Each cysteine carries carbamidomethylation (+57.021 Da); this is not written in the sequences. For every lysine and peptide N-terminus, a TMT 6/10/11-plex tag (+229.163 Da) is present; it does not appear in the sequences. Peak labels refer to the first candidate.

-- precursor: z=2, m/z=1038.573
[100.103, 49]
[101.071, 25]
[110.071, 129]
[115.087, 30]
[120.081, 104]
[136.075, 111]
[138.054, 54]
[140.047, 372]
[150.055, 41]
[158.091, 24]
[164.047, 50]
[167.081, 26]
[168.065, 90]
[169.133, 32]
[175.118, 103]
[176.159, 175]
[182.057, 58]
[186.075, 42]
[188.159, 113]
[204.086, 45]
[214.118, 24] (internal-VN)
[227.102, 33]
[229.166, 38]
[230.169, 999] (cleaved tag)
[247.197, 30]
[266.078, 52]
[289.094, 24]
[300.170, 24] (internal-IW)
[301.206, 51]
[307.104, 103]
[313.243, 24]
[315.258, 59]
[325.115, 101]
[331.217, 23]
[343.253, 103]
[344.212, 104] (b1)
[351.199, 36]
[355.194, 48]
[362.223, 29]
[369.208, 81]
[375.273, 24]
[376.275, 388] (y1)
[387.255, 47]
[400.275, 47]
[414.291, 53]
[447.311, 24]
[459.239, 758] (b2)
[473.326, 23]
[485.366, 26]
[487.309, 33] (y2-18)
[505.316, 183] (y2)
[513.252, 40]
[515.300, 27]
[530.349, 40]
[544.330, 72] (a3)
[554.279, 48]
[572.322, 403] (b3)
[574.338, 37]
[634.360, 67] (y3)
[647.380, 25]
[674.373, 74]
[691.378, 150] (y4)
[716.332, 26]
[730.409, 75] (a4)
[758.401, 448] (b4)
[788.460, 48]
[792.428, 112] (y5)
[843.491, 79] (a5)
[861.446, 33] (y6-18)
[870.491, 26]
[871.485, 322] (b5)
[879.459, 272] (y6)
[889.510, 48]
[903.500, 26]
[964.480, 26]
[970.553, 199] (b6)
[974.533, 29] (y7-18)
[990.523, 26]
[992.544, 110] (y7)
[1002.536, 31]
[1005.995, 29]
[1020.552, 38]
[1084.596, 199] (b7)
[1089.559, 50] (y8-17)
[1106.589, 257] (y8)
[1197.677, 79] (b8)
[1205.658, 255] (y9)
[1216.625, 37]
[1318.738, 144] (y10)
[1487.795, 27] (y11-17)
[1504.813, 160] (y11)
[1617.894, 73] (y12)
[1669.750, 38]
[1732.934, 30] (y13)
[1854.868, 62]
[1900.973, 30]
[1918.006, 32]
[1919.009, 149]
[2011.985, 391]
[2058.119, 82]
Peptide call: NDIWIVNISTGEEK, near certain
Chemical formula: C87[13C]8H152N20[15N]2O29 | Calculated mass: 2075.1305 Da | Explained intensity: 60% | Bond coverage: 13 of 13 | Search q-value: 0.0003 | Observed mass: 2075.131 Da | Residues the ladder does not order: none

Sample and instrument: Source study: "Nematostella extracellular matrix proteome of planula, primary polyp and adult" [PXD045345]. This one is from Nematostella vectensis. Sample details: material: decellularized mesoglea (extracellular matrix). Peptides were generated by digestion with trypsin. Mass spectrometer: Q Exactive.